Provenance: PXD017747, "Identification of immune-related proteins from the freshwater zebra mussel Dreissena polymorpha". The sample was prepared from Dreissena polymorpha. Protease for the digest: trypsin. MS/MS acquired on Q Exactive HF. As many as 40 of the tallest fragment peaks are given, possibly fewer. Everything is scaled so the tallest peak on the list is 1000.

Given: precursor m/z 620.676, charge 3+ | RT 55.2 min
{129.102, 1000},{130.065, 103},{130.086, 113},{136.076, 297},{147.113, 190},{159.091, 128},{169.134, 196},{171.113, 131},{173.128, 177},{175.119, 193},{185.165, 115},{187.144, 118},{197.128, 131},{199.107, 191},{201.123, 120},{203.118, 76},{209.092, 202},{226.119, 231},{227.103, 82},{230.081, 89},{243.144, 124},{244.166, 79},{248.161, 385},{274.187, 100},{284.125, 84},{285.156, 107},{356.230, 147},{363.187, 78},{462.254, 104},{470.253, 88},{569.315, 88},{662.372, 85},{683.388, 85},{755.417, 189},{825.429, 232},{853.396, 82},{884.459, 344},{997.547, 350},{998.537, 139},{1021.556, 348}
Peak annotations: y1 147.113 | y2 248.161 | y3 363.187 | y4 462.254 | y6 662.372 | y7 825.429 | y9 1021.556 | b2 199.107 | y1-H2O 129.102 | y1-NH3 130.086 | a2 171.113 | internal PEG 284.125 | internal GIN 285.156 | immonium Y 136.076
Top candidate: TPEGINVKPVYTVVDTK (confidence 99%)
Modifications: none
Protein match: methylmalonyl-CoA mutase (DPMN_058799, A0A9D4C2V9)
Species: Dreissena polymorpha
Precursor neutral mass: 1859.006 Da
Residues the ladder does not order: T1-P2, E3-K8, P9-V10, T12-V13